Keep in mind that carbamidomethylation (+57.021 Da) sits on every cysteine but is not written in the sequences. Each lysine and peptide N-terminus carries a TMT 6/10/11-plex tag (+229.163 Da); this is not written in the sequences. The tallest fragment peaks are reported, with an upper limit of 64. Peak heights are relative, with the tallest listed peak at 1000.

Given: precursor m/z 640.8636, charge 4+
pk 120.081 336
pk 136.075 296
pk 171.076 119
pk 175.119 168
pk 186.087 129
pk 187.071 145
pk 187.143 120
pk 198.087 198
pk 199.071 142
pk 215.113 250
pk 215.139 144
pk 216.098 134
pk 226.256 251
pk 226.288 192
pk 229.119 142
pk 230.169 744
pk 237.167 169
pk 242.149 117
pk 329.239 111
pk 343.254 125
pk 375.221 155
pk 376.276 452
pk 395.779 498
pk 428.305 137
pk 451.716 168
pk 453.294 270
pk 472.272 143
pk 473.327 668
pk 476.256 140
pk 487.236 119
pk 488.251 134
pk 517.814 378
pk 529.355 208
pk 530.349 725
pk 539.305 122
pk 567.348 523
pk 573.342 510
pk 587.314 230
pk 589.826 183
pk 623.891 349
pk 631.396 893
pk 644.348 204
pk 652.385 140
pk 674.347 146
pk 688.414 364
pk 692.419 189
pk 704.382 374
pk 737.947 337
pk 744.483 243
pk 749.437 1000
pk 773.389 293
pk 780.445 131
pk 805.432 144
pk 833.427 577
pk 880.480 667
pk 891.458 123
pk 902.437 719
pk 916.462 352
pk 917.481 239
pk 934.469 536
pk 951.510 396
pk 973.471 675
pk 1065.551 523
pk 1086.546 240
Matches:
#1 EEVGEEAIVELVEN[+0.9840]GKK (99%)
Monoisotopic mass: 2559.4252 Da | Error: +0.0 ppm | Bond coverage: 14 of 16 | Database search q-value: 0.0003 | Order taken from the database: E1-E2, G15-K16
Fragment annotation: intact tag 230.169; y1+ 376.276; y3++ 395.779; y4++ 453.294; b2+ 488.251; y5++ 517.814; y6++ 567.348; b3+ 587.314; y7++ 623.891; b4+ 644.348; y8++ 688.414; y9++ 737.947; b5+ 773.389; b6+ 902.437; b7+ 973.471; b8+ 1086.546

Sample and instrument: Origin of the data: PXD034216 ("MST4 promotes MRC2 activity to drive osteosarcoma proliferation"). The biological source of the sample is Homo sapiens. The sample: strain: SaOS-2; material: osteosarcoma cells; tmt mix: MST4 overexpression and empty vector control, three replicates each. The protease used was trypsin. Instrument: Orbitrap Fusion (fragmentation by HCD).